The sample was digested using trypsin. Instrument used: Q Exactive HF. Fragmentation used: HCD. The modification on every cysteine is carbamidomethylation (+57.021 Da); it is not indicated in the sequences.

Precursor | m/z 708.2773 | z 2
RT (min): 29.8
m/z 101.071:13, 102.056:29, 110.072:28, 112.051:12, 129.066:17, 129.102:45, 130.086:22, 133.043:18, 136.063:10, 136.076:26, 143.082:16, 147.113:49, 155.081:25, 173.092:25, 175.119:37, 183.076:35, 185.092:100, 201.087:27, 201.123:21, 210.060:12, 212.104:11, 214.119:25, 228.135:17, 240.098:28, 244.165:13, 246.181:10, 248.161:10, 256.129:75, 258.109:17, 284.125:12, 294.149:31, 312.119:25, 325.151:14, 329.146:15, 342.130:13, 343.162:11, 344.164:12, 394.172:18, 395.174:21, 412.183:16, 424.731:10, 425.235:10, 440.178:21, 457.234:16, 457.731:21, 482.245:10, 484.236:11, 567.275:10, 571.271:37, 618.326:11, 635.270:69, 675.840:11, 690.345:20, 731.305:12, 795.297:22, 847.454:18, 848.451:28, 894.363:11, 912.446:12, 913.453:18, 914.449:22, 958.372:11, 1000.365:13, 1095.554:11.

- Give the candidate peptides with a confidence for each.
  EAEQYCPEDM(ox)K
Est. probability: 0.99

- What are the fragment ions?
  {"101.071": "immonium Q", "102.056": "a1", "129.102": "y1-H2O", "130.086": "y1-NH3", "133.043": "immonium C(cam)", "136.076": "immonium Y", "147.113": "y1", "173.092": "a2", "183.076": "b2-H2O", "201.087": "b2", "294.149": "y2", "312.119": "b3-H2O", "329.146": "AEQ internal", "342.130": "PED internal", "440.178": "b4-H2O", "571.271": "y5-CH4SO", "635.270": "y5", "731.305": "y6-CH4SO", "795.297": "y6", "894.363": "y7-CH4SO", "958.372": "y7"}

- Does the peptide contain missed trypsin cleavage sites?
  None present.